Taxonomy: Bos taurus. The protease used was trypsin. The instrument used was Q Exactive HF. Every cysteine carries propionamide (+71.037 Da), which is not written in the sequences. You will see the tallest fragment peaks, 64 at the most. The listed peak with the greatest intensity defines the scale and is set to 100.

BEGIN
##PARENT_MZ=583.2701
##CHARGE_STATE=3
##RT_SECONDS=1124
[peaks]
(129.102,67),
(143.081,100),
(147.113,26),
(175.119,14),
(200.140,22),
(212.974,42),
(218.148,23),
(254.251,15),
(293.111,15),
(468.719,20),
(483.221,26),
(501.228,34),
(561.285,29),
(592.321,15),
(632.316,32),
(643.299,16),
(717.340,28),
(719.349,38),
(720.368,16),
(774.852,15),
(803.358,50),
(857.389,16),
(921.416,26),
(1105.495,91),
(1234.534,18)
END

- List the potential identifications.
  1) AAGDAKEPSSDSAEDVAK, probability 99%

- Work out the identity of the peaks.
    129.102 y1-H2O
  143.081 b2
  147.113 y1
  200.140 y2-H2O
  218.148 y2
  561.285 y5
  632.316 y6
  643.299 b7
  717.340 y14++
  719.349 y7
  774.852 y15++
  803.358 y16++
  921.416 y9
  1105.495 y11
  1234.534 y12

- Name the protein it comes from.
  protein-histidine N-methyltransferase (SETD3, F6R2J7), residues 584 to 601.

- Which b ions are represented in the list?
  b2 and b7.

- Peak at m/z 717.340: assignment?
  The peak at m/z 717.340 belongs to y14++, i.e. the last 14 residues (AKEPSSDSAEDVAK), charge 2+.

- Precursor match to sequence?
  The computed m/z is 583.2709; the error is therefore -1.3 ppm.